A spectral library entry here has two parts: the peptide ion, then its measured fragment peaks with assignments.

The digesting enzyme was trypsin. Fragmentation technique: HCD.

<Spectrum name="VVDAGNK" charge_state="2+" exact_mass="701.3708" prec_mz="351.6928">
<mz>72.080 84.080 129.102 129.124 130.086 147.112 159.076 171.149 171.175 172.071 187.071 187.106 199.144 209.093 215.103 226.118 243.107 244.092 244.132 261.155 283.140 286.140 301.151 313.114 314.172 318.177 319.176 330.144 354.173 358.137 359.120 372.187 382.169 389.214 389.330 469.206 486.231 487.214 504.239 603.306</mz>
<i>0.776 0.052 0.345 0.020 0.045 0.127 0.077 1.000 0.020 0.021 0.178 0.021 0.157 0.038 0.057 0.151 0.026 0.082 0.065 0.155 0.118 0.019 0.050 0.045 0.019 0.230 0.027 0.020 0.024 0.061 0.043 0.032 0.017 0.396 0.018 0.030 0.043 0.081 0.562 0.228</i>
<ann>"imm. V" "imm. K-NH3" "y1-H2O" "" "y1-NH3" "y1" "int. DA-CO" "a2" "" "int. GN" "int. DA" "int. VD-CO" "b2" "" "int. VD" "" "int. AGN" "int. DAG" "y2-NH3" "y2" "" "int. VDA" "y3-NH3" "" "b3" "y3" "" "" "" "int. DAGN" "" "y4-NH3" "" "y4" "" "" "y5-H2O" "y5-NH3" "y5" "y6"</ann>
</Spectrum>
Confidence: 0.99